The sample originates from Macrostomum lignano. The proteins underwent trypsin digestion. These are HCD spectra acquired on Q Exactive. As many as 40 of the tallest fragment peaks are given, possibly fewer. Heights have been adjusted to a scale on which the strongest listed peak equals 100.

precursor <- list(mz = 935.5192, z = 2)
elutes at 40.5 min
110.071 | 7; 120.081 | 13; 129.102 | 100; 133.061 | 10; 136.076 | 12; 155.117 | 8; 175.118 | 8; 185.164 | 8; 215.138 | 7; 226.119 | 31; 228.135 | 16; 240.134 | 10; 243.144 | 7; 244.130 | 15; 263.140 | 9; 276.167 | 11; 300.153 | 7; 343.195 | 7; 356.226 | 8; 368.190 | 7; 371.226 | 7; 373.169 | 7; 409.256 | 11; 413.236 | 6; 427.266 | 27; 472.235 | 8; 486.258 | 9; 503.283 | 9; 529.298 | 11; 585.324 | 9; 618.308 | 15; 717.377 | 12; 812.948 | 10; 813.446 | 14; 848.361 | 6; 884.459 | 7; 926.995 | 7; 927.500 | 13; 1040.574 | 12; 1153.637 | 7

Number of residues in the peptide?
18 amino acid residues.

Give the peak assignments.
133.061 (y1), 228.135 (b2), 300.153 (int(LGE)), 343.195 (int(VDK)), 356.226 (b3), 371.226 (int(KEL)), 373.169 (int(DKE)), 409.256 (b4-H2O), 413.236 (int(LGEL)), 427.266 (b4), 486.258 (y4-NH3), 503.283 (y4), 618.308 (y5), 717.377 (y6), 812.948 (b16^2), 813.446 (b16^2 isotope), 926.995 (prec-NH3^2), 927.500 (prec-NH3^2 isotope), 1040.574 (b11)

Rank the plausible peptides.
LNKAGSGLGELIVDKELN, almost certain

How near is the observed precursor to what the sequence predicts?
+1.7 ppm, based on a calculated m/z of 935.5176.

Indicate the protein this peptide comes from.
Ferritin (BOX15_Mlig020667g1, A0A267EQM5), residues 227 to 244; it is shared, with other genes numbering 7.

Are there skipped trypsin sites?
2: after K3 and K15.

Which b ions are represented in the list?
b2, b3, b4, b11 and b16.